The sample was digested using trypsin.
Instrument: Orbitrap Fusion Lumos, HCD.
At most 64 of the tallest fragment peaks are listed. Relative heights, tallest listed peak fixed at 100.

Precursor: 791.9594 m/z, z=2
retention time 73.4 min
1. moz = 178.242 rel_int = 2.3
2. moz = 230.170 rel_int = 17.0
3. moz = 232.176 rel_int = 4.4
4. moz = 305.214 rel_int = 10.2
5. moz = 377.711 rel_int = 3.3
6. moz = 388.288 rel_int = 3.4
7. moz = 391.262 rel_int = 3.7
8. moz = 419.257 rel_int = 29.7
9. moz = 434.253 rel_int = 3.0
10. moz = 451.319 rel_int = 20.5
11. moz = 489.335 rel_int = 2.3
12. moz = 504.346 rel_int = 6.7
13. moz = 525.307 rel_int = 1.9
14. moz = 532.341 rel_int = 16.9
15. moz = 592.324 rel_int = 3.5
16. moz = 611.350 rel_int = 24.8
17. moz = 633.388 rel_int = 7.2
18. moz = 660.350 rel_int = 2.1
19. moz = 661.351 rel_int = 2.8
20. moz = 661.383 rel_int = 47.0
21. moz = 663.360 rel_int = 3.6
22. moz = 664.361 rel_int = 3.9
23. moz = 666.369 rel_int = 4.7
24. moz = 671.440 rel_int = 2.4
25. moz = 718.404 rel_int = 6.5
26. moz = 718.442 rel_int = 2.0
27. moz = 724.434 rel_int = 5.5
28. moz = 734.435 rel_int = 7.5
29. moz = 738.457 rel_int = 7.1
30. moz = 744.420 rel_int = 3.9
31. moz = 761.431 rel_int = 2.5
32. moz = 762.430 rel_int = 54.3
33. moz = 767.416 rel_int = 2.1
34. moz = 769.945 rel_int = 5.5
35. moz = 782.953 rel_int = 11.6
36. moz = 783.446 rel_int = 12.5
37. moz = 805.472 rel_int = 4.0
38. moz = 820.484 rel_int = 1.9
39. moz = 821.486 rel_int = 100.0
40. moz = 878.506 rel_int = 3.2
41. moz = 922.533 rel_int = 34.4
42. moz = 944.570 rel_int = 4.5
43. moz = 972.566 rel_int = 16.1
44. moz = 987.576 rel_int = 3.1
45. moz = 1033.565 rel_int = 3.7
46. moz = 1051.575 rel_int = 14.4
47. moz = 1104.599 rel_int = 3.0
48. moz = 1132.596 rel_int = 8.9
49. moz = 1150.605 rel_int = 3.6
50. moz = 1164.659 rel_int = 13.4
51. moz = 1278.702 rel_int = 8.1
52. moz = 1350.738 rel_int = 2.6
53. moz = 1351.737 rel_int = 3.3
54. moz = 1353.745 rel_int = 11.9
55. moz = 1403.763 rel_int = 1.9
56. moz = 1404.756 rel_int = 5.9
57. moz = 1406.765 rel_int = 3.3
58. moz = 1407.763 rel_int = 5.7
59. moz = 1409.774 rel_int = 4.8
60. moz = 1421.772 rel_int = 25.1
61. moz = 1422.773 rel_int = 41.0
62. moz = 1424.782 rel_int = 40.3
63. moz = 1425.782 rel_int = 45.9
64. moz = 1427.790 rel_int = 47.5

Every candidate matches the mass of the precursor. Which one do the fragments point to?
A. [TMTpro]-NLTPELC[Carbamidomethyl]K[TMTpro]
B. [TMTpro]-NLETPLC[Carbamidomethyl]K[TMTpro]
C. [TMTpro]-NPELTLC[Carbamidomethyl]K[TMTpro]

Chosen: B ([TMTpro]-NLETPLC[Carbamidomethyl]K[TMTpro]). The b and y ion matches total 10 for A, 13 for B and 7 for C.

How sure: secure
Ions assigned:
  305.214 tag ion
  391.262 a1
  419.257 b1
  451.319 y1
  504.346 a2
  532.341 b2
  611.350 y2
  633.388 a3
  661.383 b3
  724.434 y3
  734.435 a4
  744.420 b4-H2O
  762.430 b4
  782.953 precursor-H2O^2
  783.446 precursor-NH3^2
  821.486 y4
  922.533 y5
  944.570 a6
  972.566 b6
  1033.565 y6-H2O
  1051.575 y6
  1104.599 a7
  1132.596 b7
  1164.659 y7